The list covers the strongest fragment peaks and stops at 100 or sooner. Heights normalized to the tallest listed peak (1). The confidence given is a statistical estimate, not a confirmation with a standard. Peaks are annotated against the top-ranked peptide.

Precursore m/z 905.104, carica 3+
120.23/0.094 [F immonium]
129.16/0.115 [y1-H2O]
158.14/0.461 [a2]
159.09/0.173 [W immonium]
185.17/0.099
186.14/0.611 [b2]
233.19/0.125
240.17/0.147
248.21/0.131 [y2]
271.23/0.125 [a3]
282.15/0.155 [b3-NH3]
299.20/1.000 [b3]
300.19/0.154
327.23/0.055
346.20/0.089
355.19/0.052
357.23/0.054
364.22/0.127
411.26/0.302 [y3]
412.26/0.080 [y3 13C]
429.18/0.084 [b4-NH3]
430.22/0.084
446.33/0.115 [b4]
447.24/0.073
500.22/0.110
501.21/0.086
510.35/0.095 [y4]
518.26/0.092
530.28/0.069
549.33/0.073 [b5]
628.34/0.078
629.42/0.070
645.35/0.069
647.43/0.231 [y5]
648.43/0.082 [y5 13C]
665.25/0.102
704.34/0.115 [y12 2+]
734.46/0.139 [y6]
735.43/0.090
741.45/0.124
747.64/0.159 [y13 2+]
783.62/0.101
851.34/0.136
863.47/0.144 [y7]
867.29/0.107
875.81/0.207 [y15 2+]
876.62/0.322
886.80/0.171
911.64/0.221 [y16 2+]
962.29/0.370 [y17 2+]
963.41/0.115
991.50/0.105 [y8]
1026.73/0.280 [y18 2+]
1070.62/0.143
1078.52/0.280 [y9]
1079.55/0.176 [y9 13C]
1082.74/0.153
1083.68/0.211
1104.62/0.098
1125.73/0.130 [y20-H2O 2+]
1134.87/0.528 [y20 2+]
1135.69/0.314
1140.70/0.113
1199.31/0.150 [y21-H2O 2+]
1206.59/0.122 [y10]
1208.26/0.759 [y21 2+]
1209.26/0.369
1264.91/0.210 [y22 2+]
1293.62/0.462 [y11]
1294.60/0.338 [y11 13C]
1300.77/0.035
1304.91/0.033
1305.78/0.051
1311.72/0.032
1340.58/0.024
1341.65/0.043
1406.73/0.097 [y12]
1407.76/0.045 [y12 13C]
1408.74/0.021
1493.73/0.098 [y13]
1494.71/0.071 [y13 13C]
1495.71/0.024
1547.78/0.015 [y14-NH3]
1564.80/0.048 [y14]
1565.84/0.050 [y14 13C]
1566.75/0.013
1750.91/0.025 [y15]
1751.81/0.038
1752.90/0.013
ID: NALFCLETAWASISQSQESHVYTK
Chance of being right: 99%
Modified residues: none
Chemical formula: C120H181N31O39S
Monoisotopic mass: 2712.2854 Da
Matched intensity: 67%
Cleavages seen: 21 of 23
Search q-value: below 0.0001

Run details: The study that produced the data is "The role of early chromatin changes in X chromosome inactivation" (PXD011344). Taxon: Mus musculus. Proteins were proteolysed with trypsin. For these measurements the instrument was Orbitrap Fusion and fragmentation was done by HCD. Fragments were measured at unit resolution, so match them within 0.5 m/z.